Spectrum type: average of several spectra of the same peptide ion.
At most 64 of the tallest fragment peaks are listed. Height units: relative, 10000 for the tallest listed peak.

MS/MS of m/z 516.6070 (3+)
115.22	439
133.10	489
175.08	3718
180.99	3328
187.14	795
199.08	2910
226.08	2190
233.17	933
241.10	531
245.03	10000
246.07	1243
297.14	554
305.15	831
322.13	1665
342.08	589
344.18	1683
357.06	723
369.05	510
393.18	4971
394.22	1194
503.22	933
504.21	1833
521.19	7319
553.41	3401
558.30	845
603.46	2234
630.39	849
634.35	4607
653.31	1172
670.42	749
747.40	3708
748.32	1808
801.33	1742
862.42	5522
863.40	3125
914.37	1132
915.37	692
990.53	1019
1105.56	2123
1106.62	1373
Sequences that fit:
* DEVVDKDLLQAFR	almost certain
Formula: C68H110N18O23; Explained intensity: 74%; Cleavages seen: 10 of 12; Residues the ladder does not order: D1-E2
Peak assignments:
115.22	439 (?)
133.10	489 (?)
175.08	3718 (y1)
180.99	3328 (?)
187.14	795 (?)
199.08	2910 (?)
226.08	2190 (?)
233.17	933 (?)
241.10	531 (?)
245.03	10000 (b2)
246.07	1243 (?)
297.14	554 (?)
305.15	831 (y2-NH3)
322.13	1665 (y2)
342.08	589 (?)
344.18	1683 (?)
357.06	723 (?)
369.05	510 (?)
393.18	4971 (y3)
394.22	1194 (y3 iso1)
503.22	933 (y4-H2O)
504.21	1833 (y4-NH3)
521.19	7319 (y4)
553.41	3401 (y9(2+))
558.30	845 (b5)
603.46	2234 (?)
630.39	849 (?)
634.35	4607 (y5)
653.31	1172 (?)
670.42	749 (?)
747.40	3708 (y6)
748.32	1808 (y6 iso1)
801.33	1742 (b7)
862.42	5522 (y7)
863.40	3125 (y7 iso1)
914.37	1132 (b8)
915.37	692 (b8 iso1)
990.53	1019 (y8)
1105.56	2123 (y9)
1106.62	1373 (y9 iso1)

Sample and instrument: The sample was prepared from Zea mays. The fragments were produced by HCD. MS2 resolution: low (0.5 m/z tolerance).